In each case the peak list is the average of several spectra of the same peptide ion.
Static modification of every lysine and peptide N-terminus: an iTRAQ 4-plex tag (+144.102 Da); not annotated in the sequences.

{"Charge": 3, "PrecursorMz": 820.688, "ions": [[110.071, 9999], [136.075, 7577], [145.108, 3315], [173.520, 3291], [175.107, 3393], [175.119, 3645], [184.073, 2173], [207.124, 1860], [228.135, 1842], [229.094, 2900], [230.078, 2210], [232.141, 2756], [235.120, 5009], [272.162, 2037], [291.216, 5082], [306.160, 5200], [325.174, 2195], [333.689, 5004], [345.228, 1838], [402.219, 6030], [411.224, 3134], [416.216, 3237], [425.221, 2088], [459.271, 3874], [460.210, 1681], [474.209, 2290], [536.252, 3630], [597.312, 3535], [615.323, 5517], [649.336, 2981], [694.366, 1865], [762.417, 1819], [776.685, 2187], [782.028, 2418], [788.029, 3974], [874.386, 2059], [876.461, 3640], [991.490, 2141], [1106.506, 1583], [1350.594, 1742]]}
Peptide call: SINSS(ph)PHYEDDDNLITEMR
P(correct): 0.75
Could also be: SINS(ph)SPHYEDDDNLITEMR [0.20]
The fragments leave the site open.
Annotated peaks for the leading candidate: 110.071 [imm. H]; 136.075 [imm. Y]; 615.323 [b5-98]; 306.160 [y2]; 235.120 [int. PH]; 788.029 [prec-98(3+)]; 459.271 [b3]; 175.119 [y1]; 876.461 [y7]; 536.252 [y4]; 145.108 [cleaved tag]; 649.336 [y5]; 232.141 [b1]; 474.209 [b7(2+)]; 230.078 [int. DN]; 325.174 [y5(2+)]; 991.490 [y8]; 425.221 [b7-98(2+)]; 874.386 [y14(2+)]; 207.124 [int. PH-28]; 228.135 [int. IN]; 345.228 [b2]; 762.417 [y6]; 1350.594 [y11]; 1106.506 [y9]

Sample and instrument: organism=Plasmodium falciparum. The data were collected using HCD fragmentation.